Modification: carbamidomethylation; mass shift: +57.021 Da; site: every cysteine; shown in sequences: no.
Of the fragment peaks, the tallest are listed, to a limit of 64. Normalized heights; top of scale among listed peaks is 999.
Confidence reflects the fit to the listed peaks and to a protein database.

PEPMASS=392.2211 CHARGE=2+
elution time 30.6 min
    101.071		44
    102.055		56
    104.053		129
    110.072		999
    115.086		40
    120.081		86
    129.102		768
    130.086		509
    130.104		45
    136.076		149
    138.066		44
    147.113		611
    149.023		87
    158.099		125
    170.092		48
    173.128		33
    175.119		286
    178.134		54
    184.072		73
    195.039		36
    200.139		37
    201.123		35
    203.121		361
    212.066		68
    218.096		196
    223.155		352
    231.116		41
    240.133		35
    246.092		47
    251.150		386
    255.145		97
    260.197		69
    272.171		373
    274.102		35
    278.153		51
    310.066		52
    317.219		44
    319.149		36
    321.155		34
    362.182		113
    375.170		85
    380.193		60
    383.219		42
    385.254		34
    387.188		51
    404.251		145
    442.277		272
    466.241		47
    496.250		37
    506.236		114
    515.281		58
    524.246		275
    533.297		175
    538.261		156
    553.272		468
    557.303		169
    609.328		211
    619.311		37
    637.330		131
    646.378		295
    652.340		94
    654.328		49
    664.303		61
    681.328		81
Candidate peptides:
- HLESGLK - 99%
Formula: C34H58N10O11
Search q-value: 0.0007
Source protein: Sodium-dependent neutral amino acid transporter B(0)AT3 (Slc6a18, O88576)
Species: Mus musculus
Specificity: one end was not made by the enzyme
Residues whose order the peaks leave open: none
Annotated peaks: {"Imm-E": 102.055, "Imm-H": 110.072, "y1-H2O": 129.102, "y1-NH3": 130.086, "y1-H2O 13C": 130.104, "y1": 147.113, "a2": 223.155, "b2": 251.150, "y2": 260.197, "internal ESG": 274.102, "y3": 317.219, "b3-H2O": 362.182, "b3": 380.193, "precursor-H2O(2+)": 383.219, "internal LESG": 387.188, "y4": 404.251, "a5": 496.250, "b5-H2O": 506.236, "y5-H2O": 515.281, "b5": 524.246, "y5": 533.297, "b6": 637.330, "y6": 646.378}

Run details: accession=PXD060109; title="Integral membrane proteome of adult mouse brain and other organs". Source organism: Mus musculus. Conditions of this sample: genotype: wild type; material: kidney; extract: integral membrane fraction (carbonate-extracted); time: adult. Enzyme used for proteolysis: trypsin.